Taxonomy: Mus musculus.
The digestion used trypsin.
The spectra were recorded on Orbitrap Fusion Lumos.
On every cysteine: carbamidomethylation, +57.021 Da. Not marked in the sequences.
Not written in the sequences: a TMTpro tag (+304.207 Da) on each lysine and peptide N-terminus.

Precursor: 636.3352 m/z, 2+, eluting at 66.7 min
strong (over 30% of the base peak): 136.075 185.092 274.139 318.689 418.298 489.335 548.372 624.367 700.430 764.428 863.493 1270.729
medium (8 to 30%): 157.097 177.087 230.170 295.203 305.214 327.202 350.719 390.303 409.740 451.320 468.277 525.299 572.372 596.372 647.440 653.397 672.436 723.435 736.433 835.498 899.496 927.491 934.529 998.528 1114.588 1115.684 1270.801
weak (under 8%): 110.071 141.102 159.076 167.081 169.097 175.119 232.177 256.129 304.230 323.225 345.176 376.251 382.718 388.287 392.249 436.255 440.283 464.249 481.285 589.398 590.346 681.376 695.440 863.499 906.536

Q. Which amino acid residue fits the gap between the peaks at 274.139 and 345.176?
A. The residue matching the gap of 71.037 is alanine (A), residue mass 71.037.

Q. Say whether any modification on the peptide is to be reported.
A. Yes, it is modified: oxidation on M3.

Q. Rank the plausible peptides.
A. LAM[Oxidation]QYAPSA
P(correct): 0.99

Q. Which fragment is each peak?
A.
y3: 274.139
b2: 489.335
b4: 764.428
imm Y: 136.075
b1: 418.298
b4-CH4SO: 700.430
b5-CH4SO: 863.493
whole tag: 305.214
y2: 177.087
b5: 927.491
b3-CH4SO: 572.372
a1: 390.303
a5: 899.496
a4: 736.433
b6-CH4SO: 934.529
b6: 998.528
y3-H2O: 256.129
y4: 345.176
y2-H2O: 159.076